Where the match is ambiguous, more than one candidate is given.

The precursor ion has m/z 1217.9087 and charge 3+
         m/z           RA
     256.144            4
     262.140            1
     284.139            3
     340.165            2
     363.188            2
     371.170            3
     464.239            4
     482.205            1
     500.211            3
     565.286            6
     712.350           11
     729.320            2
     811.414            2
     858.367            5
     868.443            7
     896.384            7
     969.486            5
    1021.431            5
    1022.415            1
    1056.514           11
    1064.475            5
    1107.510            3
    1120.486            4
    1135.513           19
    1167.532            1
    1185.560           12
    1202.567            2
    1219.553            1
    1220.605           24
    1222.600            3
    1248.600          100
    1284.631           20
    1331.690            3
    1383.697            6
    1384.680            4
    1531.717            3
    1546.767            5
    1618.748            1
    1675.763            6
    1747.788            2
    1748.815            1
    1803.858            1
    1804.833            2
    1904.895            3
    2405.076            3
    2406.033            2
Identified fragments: y2 +DK 262.140, y3 +T 363.188, y4 +T 464.239, y5 +T 565.286, y6 +F 712.350, y7 +V 811.414, y8 +G 868.443, y9 +T 969.486, y10 +S 1056.514, y11 +E 1185.560, y12 +V 1284.631, y13 +V 1383.697, y14 +Y 1546.767, y17 +GAE 1803.858, y18 +T 1904.895, y22++ 1202.567, b6 896.384, b8 +PA 1064.475, b9 +A 1135.513, b10 +I 1248.600, b12 +PW 1531.717, b13 +S 1618.748, b14 +E 1747.788, y11-H2O 1167.532, a2 340.165, a10 1220.605, internal PW-CO 256.144, internal PW 284.139, internal PWS 371.170, internal PWSE 500.211
Putative IDs:
1. [Carbamidomethyl]-FYQERDPAAIPWSETGAEYVVESTGVFTTTDK | 0.65
2. other | 0.35

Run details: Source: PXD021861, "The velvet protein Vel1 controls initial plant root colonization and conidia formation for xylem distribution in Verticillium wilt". The material is from Verticillium dahliae JR2. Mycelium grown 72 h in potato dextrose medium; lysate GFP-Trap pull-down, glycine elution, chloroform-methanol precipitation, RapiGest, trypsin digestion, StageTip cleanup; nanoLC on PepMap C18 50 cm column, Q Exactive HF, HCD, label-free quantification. Experimental condition: strain: JR2; material: mycelium; medium: potato dextrose medium; time: 72 h growth; extract: GFP-Trap affinity pull-down. Enzyme used for proteolysis: trypsin. The mass spectrometer used for acquisition was Q Exactive HF. Note that fragments of known charge are reported as if singly charged.